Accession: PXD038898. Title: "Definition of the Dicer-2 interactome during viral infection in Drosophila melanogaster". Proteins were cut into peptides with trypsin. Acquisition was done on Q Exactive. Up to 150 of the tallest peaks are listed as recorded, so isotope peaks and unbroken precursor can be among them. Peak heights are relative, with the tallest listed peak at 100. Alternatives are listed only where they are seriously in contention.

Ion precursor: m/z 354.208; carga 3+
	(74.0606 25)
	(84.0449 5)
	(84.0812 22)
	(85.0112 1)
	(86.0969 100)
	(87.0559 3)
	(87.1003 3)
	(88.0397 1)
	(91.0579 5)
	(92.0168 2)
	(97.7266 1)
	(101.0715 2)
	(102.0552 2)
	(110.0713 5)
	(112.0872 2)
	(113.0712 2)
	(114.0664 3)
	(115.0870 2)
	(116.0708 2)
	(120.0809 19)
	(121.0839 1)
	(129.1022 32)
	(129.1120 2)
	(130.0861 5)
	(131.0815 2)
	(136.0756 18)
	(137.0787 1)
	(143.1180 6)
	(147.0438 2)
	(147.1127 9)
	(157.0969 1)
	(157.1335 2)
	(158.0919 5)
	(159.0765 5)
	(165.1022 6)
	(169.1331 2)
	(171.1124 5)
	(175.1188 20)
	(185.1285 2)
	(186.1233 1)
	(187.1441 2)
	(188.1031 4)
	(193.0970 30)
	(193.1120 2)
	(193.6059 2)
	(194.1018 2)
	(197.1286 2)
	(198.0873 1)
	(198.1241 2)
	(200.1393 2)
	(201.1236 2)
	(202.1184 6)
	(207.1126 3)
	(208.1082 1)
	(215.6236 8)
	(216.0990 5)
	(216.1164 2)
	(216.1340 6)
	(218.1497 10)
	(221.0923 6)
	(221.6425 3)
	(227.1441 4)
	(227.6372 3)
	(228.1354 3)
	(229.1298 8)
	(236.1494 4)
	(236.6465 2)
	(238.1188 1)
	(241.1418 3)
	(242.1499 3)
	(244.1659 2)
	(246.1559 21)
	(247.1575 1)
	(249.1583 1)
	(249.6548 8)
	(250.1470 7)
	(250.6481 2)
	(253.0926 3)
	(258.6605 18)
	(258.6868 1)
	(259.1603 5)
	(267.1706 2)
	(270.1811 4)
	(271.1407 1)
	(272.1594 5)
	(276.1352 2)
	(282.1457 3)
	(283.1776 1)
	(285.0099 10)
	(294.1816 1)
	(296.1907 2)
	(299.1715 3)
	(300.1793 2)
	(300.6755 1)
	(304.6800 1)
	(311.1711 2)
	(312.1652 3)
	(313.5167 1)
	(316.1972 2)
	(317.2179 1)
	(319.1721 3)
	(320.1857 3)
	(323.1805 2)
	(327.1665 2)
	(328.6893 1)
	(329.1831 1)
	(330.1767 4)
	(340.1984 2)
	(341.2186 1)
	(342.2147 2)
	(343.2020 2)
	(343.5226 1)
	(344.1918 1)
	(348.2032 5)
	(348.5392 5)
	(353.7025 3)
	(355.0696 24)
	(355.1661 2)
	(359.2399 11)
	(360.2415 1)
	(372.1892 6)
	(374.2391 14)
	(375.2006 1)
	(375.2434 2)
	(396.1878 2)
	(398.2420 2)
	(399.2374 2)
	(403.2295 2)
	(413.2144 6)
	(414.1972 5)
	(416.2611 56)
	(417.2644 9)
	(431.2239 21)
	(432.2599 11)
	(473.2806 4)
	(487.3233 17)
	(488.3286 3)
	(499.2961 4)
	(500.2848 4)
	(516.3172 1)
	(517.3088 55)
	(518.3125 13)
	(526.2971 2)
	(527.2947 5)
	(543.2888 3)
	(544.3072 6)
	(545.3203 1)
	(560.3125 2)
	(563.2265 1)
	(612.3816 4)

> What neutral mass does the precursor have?
1059.602 Da; that is (m/z − 1.00728) times 3.

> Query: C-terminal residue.
R, that is, arginine.

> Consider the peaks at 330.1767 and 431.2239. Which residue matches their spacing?
Gap: 101.0472 | Match: threonine (T) | Residue mass: 101.0477

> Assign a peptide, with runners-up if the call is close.
SKNTLTGLAR
Certainty: secure, 99%
Alternative assignments: none in contention

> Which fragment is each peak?
175.1188 is y(1)+, 246.1559 is y(2)+, 359.2399 is y(3)+, 416.2611 is y(4)+, 517.3088 is y(5)+, 216.1340 is b(2)+, 330.1767 is b(3)+, 431.2239 is b(4)+, 216.1164 is b(4)++, 544.3072 is b(5)+, 323.1805 is b(6)++, 158.0919 is y(1)-NH3+, 229.1298 is y(2)-NH3+, 342.2147 is y(3)-NH3+, 399.2374 is y(4)-NH3+, 499.2961 is y(5)-H2O+, 500.2848 is y(5)-NH3+, 612.3816 is y(6)-H2O+, 198.1241 is b(2)-H2O+, 312.1652 is b(3)-H2O+, 413.2144 is b(4)-H2O+, 414.1972 is b(4)-NH3+, 207.1126 is b(4)-H2O++, 526.2971 is b(5)-H2O+, 403.2295 is a(4)+, 516.3172 is a(5)+, 348.2032 is precursor-H2O+++, 131.0815 is int TG-CO, 143.1180 is int GL-CO, 157.1335 is int LA-CO, 159.0765 is int TG, 171.1124 is int GL, 185.1285 is int LA, 188.1031 is int NT-CO, 198.0873 is int NT-H2O, 216.0990 is int NT, 242.1499 is int GLA, 272.1594 is int LTG, 311.1711 is int NTL-H2O, 329.1831 is int NTL, 344.1918 is int KNT, 74.0606 is imm. T, 84.0812 is imm. K-NH3, 86.0969 is imm. L/I, 87.0559 is imm. N, 112.0872 is imm. R-NH3, 129.1120 is imm. R, 87.1003 is imm. L/I M+1, 247.1575 is y(2)+ M+1, 348.5392 is precursor-H2O+++ M+1, 360.2415 is y(3)+ M+1, 417.2644 is y(4)+ M+1, 518.3125 is y(5)+ M+1

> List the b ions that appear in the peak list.
b2, b3, b4, b5 and b6.

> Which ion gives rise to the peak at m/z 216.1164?
m/z 216.1164 is b(4)++: the first 4 residues (SKNT), charge 2+.

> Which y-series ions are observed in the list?
y1, y2, y3, y4 and y5.